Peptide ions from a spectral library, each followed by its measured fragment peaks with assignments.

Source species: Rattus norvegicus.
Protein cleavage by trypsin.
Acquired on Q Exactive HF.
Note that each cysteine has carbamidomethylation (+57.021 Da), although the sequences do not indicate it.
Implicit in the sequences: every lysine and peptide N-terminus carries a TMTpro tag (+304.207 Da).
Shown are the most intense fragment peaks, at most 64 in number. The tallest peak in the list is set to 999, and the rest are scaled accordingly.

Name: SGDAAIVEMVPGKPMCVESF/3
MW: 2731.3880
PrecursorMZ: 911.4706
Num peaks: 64
120.081 16 imm(F)
166.086 18 y1
201.106 13 internal PM-CO
201.123 16 internal VE-CO
213.160 17 internal IV
229.101 17 internal PM
229.118 108 internal VE
230.170 14
232.111 18 internal CV-CO
253.118 14 y2
260.106 18 internal CV
261.091 12 internal EM
298.122 13
305.214 54 tag ion
342.202 28 internal IVE
360.158 12 internal VEM
388.288 63
389.131 63 internal PMC
389.149 16 internal CVE
392.246 12 b1
397.190 18
409.729 13
451.320 12
488.200 37 internal PMCV
490.331 19 internal GK
518.326 27
523.794 14
559.389 52
564.295 69 b3
587.384 242 internal PGK
617.242 39 internal PMCVE
635.332 129 b4
678.375 18 a5
686.453 20 internal VPGK
704.275 17 internal PMCVES
706.369 909 b5
739.478 12
791.458 37 a6
815.479 51 internal PGKPM
818.449 22
819.453 999 b6
869.353 91 y7
884.498 18
918.522 387 b7
947.514 19
975.509 69 internal PGKPMC
983.566 12
1047.565 319 b8
1074.575 77
1150.611 13 a9
1178.605 120 b9
1203.619 102
1277.675 79 b10
1290.651 53
1295.593 25
1298.604 17
1301.658 25 y8
1358.677 29 y9
1409.726 31
1437.719 25 y10-H2O
1455.730 550 y10
1554.799 14 y11
1864.049 86 b13
2091.142 20
Match probability: 0.99

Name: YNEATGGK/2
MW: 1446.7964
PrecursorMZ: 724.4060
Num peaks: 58
110.071 19
175.119 11
179.169 13
230.170 86
232.177 23
233.180 57
270.108 14
305.214 75 tag ion
323.225 40
388.288 17
440.283 48 a1
451.320 51 y1
468.277 96 b1
508.341 38 y2
565.363 104 y3
582.321 55 b2
666.411 118 y4
683.367 32 a3
709.355 12
711.363 126 b3
715.400 38 precursor-H2O^2
722.288 12
737.447 96 y5
754.404 21 a4
766.372 18
782.400 112 b4
839.416 11
855.452 11 a5
866.490 45 y6
883.447 75 b5
908.352 11
940.468 36 b6
963.508 15 y7-NH3
980.533 100 y7
983.460 11
997.490 37 b7
1015.501 22
1037.395 12
1054.491 18
1061.515 22
1143.596 50
1215.630 46
1218.641 49
1246.652 15
1254.649 11
1257.638 13
1260.651 12
1268.657 14
1269.646 65
1273.660 100
1286.665 619
1290.678 708
1315.667 13
1317.666 11
1319.677 13
1430.777 47
1447.802 999 precursor
1695.955 15
Match probability: 0.99